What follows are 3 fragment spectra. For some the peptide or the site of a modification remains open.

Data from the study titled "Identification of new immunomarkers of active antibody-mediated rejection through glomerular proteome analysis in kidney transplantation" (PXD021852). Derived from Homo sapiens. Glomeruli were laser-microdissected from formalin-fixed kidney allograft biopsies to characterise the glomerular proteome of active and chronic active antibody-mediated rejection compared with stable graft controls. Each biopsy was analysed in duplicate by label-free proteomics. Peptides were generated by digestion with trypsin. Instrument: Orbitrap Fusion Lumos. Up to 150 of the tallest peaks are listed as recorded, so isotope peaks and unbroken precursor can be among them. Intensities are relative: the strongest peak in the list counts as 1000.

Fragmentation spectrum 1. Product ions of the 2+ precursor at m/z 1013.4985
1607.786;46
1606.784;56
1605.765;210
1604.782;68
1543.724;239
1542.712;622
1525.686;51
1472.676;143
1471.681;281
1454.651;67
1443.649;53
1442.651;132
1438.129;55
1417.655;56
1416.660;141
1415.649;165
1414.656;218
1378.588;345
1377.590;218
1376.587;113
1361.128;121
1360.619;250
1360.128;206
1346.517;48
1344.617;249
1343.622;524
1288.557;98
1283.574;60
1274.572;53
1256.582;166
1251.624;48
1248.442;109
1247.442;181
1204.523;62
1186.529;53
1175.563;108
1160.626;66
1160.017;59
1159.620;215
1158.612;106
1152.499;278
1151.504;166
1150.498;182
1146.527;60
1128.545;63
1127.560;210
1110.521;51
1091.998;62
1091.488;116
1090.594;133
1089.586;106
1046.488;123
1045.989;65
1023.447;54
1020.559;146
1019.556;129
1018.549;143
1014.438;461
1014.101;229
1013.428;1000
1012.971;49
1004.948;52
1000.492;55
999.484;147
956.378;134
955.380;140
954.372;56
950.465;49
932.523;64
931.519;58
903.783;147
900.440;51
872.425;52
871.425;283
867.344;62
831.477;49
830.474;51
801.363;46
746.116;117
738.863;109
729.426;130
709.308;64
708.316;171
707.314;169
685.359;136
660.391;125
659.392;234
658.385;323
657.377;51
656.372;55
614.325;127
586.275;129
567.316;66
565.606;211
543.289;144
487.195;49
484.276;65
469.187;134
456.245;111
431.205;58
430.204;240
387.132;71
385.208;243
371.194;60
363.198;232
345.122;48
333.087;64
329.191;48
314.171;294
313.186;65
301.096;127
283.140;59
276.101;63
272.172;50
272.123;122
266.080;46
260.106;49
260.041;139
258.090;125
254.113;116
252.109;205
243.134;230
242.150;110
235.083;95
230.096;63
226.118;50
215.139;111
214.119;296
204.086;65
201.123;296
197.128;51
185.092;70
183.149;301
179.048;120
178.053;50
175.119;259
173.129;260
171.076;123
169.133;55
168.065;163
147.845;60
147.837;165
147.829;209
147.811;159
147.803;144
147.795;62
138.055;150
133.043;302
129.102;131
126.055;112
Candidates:
  LEAAVAQSEQQGEAALSD(-h2o)AR (fair, 65%)
  LEAAVAQSEQQGEAALS(-h2o)DAR (speculative, 20%)
Localization is not certain.
Peak assignments (first sequence): {"175.119": "y1", "215.139": "a2", "242.150": "internal AAV", "243.134": "b2", "254.113": "internal EAA-H2O", "272.123": "internal EAA", "313.186": "internal AAVA", "314.171": "b3", "371.194": "internal EAAV", "385.208": "b4", "430.204": "y4", "431.205": "y4+i", "484.276": "b5", "543.289": "y5", "614.325": "y6", "685.359": "y7", "871.425": "y9", "872.425": "y9+i", "999.484": "y10", "1000.492": "y10+i", "1110.521": "y11-NH3", "1256.582": "y12", "1343.622": "y13", "1344.617": "y13+i", "1454.651": "y14-NH3", "1471.681": "y14", "1472.676": "y14+i", "1525.686": "y15-NH3", "1542.712": "y15", "1543.724": "y15+i"}

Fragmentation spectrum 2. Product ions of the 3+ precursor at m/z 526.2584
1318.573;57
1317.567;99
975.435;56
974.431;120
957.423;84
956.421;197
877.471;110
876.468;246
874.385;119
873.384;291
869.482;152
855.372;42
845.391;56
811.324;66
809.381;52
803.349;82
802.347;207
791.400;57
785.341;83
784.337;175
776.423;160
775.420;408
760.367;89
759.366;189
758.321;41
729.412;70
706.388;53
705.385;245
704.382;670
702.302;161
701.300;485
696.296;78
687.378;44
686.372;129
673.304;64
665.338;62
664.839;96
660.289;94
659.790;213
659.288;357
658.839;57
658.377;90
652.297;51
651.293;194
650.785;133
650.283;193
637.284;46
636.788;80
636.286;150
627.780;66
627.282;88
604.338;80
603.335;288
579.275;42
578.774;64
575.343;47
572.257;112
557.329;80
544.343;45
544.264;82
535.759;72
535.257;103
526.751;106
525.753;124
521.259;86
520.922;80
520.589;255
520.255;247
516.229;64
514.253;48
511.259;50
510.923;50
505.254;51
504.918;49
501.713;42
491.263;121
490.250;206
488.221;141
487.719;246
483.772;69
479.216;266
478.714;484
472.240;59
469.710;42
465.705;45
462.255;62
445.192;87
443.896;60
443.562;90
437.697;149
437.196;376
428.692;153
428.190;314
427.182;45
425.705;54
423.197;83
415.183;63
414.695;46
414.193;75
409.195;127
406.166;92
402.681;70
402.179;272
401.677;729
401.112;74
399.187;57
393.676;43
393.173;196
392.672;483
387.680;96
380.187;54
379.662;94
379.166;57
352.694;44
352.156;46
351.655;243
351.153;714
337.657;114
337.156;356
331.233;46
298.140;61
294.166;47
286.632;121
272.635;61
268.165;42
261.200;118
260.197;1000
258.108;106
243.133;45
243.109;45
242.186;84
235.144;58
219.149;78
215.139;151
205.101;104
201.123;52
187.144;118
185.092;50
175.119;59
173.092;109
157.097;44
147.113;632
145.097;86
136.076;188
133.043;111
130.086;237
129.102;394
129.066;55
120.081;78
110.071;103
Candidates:
  HRDYETATLS(fo)DIK (good, 90%)
Taxon: Homo sapiens
Residues whose order the peaks leave open: H1-R2, S10-D11
Peak assignments: {"110.071": "imm(H)", "129.102": "y1-H2O", "130.086": "y1-NH3", "136.076": "imm(Y)", "145.097": "internal TA-CO", "147.113": "y1", "173.092": "internal TA", "187.144": "internal TL-CO", "205.101": "b3^2", "215.139": "internal TL", "242.186": "y2-H2O", "260.197": "y2", "261.200": "y2+i", "286.632": "b4^2", "294.166": "b2", "351.153": "b5^2", "351.655": "b5^2+i", "352.156": "b5^2+2i", "352.694": "y6^2", "392.672": "b6-H2O^2", "393.173": "b6-H2O^2+i", "393.676": "b6-H2O^2+2i", "401.677": "b6^2", "402.179": "b6^2+i", "402.681": "b6^2+2i", "409.195": "b3", "428.190": "b7-H2O^2", "428.692": "b7-H2O^2+i", "437.196": "b7^2", "437.697": "b7^2+i", "445.192": "internal TLS(fo)D", "472.240": "y4-H2O", "478.714": "b8-H2O^2", "479.216": "b8-H2O^2+i", "487.719": "b8^2", "488.221": "b8^2+i", "490.250": "y4", "520.255": "prec-H2O^3", "520.589": "prec-H2O^3+i", "520.922": "prec-H2O^3+2i", "521.259": "prec-H2O^3+3i", "535.257": "b9-H2O^2", "535.759": "b9-H2O^2+i", "544.264": "b9^2", "572.257": "b4", "603.335": "y5", "604.338": "y5+i", "650.283": "b11-H2O^2", "650.785": "b11-H2O^2+i", "659.288": "b11^2", "659.790": "b11^2+i", "660.289": "b11^2+2i", "673.304": "a5", "686.372": "y6-H2O", "687.378": "y6-H2O+i", "701.300": "b5", "702.302": "b5+i", "704.382": "y6", "705.385": "y6+i", "706.388": "y6+2i", "775.420": "y7", "776.423": "y7+i", "784.337": "b6-H2O", "785.341": "b6-H2O+i", "802.347": "b6", "803.349": "b6+i", "845.391": "a7", "855.372": "b7-H2O", "873.384": "b7", "874.385": "b7+i", "876.468": "y8", "877.471": "y8+i", "956.421": "b8-H2O", "957.423": "b8-H2O+i", "974.431": "b8", "975.435": "b8+i", "1317.567": "b11", "1318.573": "b11+i"}

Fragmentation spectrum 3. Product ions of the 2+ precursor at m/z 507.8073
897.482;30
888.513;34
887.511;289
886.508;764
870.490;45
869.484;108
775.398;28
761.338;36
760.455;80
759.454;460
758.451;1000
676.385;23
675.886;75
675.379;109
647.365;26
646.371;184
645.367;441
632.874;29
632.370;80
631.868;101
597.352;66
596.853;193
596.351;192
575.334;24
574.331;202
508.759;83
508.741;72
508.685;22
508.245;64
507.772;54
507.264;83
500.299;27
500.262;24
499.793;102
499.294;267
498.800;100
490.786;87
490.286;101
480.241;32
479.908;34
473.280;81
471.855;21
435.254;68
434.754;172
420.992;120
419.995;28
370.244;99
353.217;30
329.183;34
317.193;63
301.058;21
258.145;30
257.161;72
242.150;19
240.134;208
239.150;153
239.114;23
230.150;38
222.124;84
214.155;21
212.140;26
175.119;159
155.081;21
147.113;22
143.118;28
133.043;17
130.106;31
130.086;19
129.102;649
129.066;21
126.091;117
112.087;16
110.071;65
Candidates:
  KQLATK(fo)AAR (good, 90%)
Residues whose order the peaks leave open: none
Peak assignments: {"112.087": "imm(R-NH3)", "175.119": "y1", "212.140": "b4-H2O^2", "214.155": "internal QL-CO", "230.150": "internal TK(fo)-CO", "239.150": "b2-H2O", "240.134": "b2-NH3", "242.150": "internal QL", "257.161": "b2", "258.145": "internal TK(fo)", "317.193": "y3", "329.183": "internal ATK(fo)", "353.217": "b3-NH3", "370.244": "b3", "434.754": "y8-H2O^2", "435.254": "y8-H2O^2+i", "473.280": "y4", "498.800": "prec-H2O^2", "499.294": "prec-NH3^2", "499.793": "prec-NH3^2+i", "500.299": "prec-NH3^2+2i", "574.331": "y5", "575.334": "y5+i", "645.367": "y6", "646.371": "y6+i", "758.451": "y7", "759.454": "y7+i", "760.455": "y7+2i", "869.484": "y8-NH3", "870.490": "y8-NH3+i", "886.508": "y8", "887.511": "y8+i", "888.513": "y8+2i"}